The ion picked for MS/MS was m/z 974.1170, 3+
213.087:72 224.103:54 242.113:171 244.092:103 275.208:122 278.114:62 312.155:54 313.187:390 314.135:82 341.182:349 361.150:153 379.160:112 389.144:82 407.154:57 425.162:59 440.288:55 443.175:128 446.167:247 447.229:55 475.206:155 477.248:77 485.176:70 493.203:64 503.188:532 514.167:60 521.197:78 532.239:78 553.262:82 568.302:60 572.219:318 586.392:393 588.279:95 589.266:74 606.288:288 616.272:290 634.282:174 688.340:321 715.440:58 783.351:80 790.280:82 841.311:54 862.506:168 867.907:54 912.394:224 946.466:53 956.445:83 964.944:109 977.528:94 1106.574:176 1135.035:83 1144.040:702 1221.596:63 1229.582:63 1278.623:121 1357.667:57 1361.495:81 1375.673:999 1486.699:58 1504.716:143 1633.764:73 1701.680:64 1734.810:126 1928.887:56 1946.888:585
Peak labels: 275.208 y2+ +KK; 586.392 y5+ +PTI; 715.440 y6+ +E; 862.506 y7+ +F; 977.528 y8+ +D; 1106.574 y9+ +E; 1221.596 y10+ +D; 1278.623 y11+ +G; 1375.673 y12+ +P; 688.340 y12++; 1504.716 y13+ +E; 1633.764 y14+ +E; 1734.810 y15+ +T; 867.907 y15++; 1946.888 y17+ +PD; 1144.040 y21++; 244.092 b3+ +EGG; 407.154 b4+ +Y; 521.197 b6+ +GG; 634.282 b7+ +L; 1357.667 y12-H2O+; 1486.699 y13-H2O+; 1928.887 y17-H2O+; 964.944 y17-H2O++; 1135.035 y21-H2O++; 389.144 b4-H2O+; 446.167 b5-H2O+; 503.188 b6-H2O+; 616.272 b7-H2O+; 956.445 b11-H2O+; 379.160 a4+; 493.203 a6+; 606.288 a7+; 213.087 internal PD; 224.103 internal PSG-H2O; 242.113 internal PSG; 278.114 internal GGY; 312.155 internal VPD; 314.135 internal PDT; 341.182 internal PSGV; 440.288 internal PTIK; 443.175 internal PDTE; 553.262 internal PSGVPD; 572.219 internal PDTEE
Peptide candidates: {"EGGYGGLPSGVPDTEEPGDEDFEPTIKK": 0.99}
Chemical formula: C127H190N30O49
Calculated monoisotopic mass: 2919.3298 Da
Share of listed intensity explained: 80%
Backbone bonds with an ion: 17 of 27
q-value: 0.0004
Precursor neutral mass: 2919.329 Da

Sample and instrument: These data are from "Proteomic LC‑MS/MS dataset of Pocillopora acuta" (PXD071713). In terms of species, the sample is from Pocillopora acuta. Experimental condition: material: whole larvae (pool of 10); time: planula larva. Proteins were cut into peptides with trypsin. Spectra from Q Exactive HF, fragmentation method HCD.